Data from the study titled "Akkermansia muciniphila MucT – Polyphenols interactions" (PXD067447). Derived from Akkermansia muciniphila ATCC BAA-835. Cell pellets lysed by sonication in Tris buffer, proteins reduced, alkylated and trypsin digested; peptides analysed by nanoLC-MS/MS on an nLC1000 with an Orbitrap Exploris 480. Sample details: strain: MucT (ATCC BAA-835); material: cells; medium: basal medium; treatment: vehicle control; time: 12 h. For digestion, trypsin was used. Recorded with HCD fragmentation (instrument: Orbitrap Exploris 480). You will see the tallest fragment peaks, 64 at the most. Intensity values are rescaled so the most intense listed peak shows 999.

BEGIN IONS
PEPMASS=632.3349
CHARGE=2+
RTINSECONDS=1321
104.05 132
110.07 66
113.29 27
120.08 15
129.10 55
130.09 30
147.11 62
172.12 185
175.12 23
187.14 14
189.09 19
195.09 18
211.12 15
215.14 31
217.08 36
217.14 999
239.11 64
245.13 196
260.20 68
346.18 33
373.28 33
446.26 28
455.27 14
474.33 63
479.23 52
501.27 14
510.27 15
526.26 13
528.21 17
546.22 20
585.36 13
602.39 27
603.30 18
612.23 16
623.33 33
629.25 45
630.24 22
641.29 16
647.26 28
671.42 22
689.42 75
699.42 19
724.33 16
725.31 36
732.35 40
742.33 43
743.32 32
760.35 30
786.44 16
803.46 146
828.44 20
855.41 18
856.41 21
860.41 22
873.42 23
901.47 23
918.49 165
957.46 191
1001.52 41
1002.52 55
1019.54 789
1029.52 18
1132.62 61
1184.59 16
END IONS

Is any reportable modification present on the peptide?
Nope.

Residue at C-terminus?
K, that is, lysine.

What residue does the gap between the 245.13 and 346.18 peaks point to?
That is a gap of 101.05, so it matches threonine (T) (residue mass 101.05).

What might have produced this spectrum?
#1 MITDNSQTILK [99%]

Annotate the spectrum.
y1: 147.11
y2: 260.20
y3: 373.28
y4: 474.33
y5: 602.39
y6: 689.42
y7: 803.46
y8: 918.49
y9: 1019.54
y9++: 510.27
y10: 1132.62
b2: 245.13
b3: 346.18
y1-H2O: 129.10
y1-NH3: 130.09
y5-NH3: 585.36
y7-NH3: 786.44
y8-NH3: 901.47
y9-H2O: 1001.52
y9-NH3: 1002.52
y9-H2O++: 501.27
a2: 217.14
precursor-H2O++: 623.33
int(IT-CO): 187.14
int(TD-CO): 189.09
int(IT): 215.14
int(TD): 217.08
imm M: 104.05